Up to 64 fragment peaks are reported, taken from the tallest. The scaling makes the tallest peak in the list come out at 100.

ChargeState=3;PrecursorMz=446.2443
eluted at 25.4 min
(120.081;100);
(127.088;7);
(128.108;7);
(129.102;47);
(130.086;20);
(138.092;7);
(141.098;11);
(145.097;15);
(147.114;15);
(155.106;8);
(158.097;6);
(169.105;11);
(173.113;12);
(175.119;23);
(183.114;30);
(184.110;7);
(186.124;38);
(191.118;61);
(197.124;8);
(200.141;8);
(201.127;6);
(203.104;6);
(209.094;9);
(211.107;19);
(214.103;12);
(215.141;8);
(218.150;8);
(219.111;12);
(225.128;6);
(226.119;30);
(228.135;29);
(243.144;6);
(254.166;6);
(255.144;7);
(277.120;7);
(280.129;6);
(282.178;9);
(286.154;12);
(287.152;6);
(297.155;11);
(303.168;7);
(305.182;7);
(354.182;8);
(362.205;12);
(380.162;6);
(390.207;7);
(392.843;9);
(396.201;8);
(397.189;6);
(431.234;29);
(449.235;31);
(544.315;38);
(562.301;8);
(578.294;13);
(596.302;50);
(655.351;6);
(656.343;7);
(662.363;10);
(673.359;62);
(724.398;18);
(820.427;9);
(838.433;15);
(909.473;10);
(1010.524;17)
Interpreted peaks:
- y1 +K, 147.114
- y2 +A, 218.150
- y3 +S, 305.182
- y4 +G, 362.205
- y5 +S, 449.235
- y6 +F, 596.302
- y7 +K, 724.398
- y8 +N, 838.433
- y9 +A, 909.473
- y10 +T, 1010.524
- b2 +LN, 228.135
- y1-H2O, 129.102
- y1-NH3, 130.086
- y6-H2O, 578.294
- y8-H2O, 820.427
- b2-NH3, 211.107
- a2, 200.141
- immonium F, 120.081
First choice: LNVTANKFSGSAK
Match probability: 0.99
Competing matches: none found
Formula: C58H97N17O19
Theoretical neutral mass: 1335.7147 Da
Intensity explained: 41%
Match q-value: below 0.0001
Observed mass: 1335.711 Da
Stretches of unproven order: L1-N2

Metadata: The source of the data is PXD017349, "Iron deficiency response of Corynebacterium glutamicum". The sample derives from Corynebacterium glutamicum ATCC 13032. Experimental condition: strain: ATCC 13032; genotype: wild type; material: cells; medium: glucose minimal medium; time: late exponential phase; treatment: regular iron; dose: 36 µM iron. Proteins were subjected to digestion with trypsin. Data were collected on TripleTOF 6600.